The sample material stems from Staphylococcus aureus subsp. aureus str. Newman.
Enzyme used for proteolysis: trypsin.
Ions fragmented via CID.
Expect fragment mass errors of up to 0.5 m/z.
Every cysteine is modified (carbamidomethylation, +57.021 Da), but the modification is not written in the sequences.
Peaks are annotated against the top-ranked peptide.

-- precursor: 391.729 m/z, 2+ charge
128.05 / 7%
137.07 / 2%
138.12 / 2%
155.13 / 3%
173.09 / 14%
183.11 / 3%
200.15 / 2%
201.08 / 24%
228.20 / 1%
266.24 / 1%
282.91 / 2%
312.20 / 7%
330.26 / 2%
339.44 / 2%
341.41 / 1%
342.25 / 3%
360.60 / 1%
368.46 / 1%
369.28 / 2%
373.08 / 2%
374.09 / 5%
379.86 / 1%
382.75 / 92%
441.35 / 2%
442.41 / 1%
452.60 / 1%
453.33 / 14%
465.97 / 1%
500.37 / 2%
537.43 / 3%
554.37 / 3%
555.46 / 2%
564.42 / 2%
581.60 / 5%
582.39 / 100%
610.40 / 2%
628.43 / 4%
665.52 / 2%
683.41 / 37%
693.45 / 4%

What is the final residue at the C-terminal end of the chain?
That is lysine (K).

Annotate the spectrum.
y1 at 155.13, y4 at 453.33, y5 at 582.39, y6 at 683.41, y6++ at 342.25, b2 at 201.08, b6 at 628.43, y6-H2O at 665.52, b2-H2O at 183.11, b3-H2O at 312.20, a2 at 173.09, prec-H2O++ at 382.75

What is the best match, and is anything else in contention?
VTEGLQK(+8.01) (99%)

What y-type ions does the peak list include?
y1, y4, y5 and y6.

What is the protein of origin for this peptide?
Pyruvate dehydrogenase E1 component subunit beta (pdhB, P0A0A3), residues 40 to 46 (not unique: other genes encoding it, 3).

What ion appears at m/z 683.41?
That's y6 at m/z 683.41, in other words the last 6 residues (TEGLQK), charge 1+.

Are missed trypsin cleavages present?
None present.